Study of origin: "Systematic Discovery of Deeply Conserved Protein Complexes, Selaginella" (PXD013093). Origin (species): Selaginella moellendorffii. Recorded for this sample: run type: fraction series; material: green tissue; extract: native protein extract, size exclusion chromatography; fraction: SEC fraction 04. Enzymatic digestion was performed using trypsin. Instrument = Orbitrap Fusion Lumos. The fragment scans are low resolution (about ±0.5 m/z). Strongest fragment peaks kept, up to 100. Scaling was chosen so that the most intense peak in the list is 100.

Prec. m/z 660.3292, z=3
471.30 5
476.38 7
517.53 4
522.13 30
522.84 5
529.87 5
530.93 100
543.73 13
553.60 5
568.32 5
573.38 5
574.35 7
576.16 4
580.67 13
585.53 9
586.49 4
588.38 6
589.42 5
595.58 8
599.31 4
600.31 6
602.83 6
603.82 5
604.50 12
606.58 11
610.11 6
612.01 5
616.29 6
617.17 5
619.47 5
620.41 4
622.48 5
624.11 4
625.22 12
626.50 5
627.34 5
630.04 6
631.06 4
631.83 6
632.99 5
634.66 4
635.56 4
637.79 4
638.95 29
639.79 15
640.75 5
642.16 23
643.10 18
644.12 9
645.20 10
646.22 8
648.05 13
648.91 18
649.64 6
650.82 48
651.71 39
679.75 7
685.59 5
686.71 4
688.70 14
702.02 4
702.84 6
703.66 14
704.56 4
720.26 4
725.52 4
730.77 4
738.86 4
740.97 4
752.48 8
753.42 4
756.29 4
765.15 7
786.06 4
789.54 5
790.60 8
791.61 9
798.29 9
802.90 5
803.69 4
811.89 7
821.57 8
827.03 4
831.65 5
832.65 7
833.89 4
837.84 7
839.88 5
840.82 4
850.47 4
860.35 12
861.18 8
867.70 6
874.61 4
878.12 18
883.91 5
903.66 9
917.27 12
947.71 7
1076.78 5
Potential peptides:
#1 KGM[+15.9949]SQLELEDEVQTDLK (confidence 0.98)
PTMs: oxidation on M3 | Formula: C82H139N21O33S | Calculated monoisotopic mass: 1977.9565 Da | Explained intensity: 13% | Cleavages seen: 7 of 16 | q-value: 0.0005 | Species: Selaginella moellendorffii
Peak annotations: 476.38: y4, 604.50: y5, 638.95: b11(2+), 688.70: b12(2+), 703.66: y6, 704.56: y6 isotope, 790.60: b7, 832.65: y7, 903.66: b8, 917.27: b16(2+) or y16-H2O(2+), 947.71: y8